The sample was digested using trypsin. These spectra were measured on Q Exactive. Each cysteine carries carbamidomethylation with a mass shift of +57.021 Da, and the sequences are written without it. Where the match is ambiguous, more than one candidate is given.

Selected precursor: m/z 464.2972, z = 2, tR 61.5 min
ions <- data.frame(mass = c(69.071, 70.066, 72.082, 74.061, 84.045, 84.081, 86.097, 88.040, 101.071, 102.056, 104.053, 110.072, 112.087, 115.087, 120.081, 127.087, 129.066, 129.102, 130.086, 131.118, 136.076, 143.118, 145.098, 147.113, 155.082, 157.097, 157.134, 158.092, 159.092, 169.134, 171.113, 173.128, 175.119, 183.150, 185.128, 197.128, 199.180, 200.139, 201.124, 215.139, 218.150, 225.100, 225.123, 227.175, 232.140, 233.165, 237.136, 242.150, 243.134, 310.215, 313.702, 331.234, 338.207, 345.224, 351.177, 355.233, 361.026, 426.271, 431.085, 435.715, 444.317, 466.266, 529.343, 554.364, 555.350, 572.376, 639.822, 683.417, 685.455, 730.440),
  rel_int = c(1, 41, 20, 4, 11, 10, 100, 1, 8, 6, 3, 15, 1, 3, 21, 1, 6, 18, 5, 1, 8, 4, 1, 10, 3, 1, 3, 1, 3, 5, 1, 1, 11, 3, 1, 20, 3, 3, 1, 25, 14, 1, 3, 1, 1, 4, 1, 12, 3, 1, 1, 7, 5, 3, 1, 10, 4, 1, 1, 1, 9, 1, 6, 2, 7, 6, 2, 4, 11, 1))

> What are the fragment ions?
147.113,y1 +K
218.150,y2 +A
331.234,y3 +I
444.317,y4 +L
572.376,y5 +Q
685.455,y6 +L
243.134,b2 +EI
129.102,y1-18
130.086,y1-17
200.139,y2-18
201.124,y2-17
555.350,y5-17
225.123,b2-18
338.207,b3-18
466.266,b4-18
102.056,a1
215.139,a2
157.134,int. IA-28
185.128,int. IA
199.180,int. IL-28
227.175,int. IL
242.150,int. LQ
355.233,int. ILQ
426.271,int. QLIA
84.045,imm E-18
84.081,imm K-17
86.097,imm L/I
101.071,imm Q

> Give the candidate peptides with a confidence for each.
EILQLIAK
Match confidence: 0.99

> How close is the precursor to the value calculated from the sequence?
Expected m/z 464.2973; deviation -0.2 ppm.